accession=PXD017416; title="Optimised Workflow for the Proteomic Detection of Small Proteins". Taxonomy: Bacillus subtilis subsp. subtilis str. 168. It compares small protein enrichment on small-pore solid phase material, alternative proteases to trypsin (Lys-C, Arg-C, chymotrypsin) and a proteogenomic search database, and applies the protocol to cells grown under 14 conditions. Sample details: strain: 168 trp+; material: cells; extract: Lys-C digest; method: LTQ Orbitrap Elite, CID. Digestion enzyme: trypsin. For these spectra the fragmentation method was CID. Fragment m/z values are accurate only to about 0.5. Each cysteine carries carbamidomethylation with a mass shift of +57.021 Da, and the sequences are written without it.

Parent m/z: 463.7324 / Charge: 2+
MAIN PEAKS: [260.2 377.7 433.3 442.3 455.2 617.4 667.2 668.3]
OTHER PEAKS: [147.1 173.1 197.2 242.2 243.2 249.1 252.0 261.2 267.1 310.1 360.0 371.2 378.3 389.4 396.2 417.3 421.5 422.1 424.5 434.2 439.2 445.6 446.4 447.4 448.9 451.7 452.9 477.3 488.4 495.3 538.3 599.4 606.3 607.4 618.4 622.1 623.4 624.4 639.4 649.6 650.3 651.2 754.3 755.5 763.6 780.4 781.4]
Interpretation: [Carbamyl]-EHEVEIK
ID confidence: 90%
Modifications: carbamylation on the N-terminus
Formula: C39H63N11O15
Error: -0.3 ppm
Species: Bacillus subtilis
Precursor neutral mass: 925.450 Da
Order taken from the database: none
Annotated peaks: b5 667.2 | y2 260.2 | y6++ 377.7 | y5 617.4 | b5 13C 668.3 | b5-NH3 650.3 | y4 488.4 | b3 439.2 | b6 780.4 | b2 310.1 | b4 538.3 | y6 754.3 | y2-H2O 242.2 | y1 147.1 | b5-NH3 13C 651.2 | y5 13C 618.4 | y3-H2O 371.2 | y5-H2O 599.4 | y3 389.4 | y6 13C 755.5 | b6 13C 781.4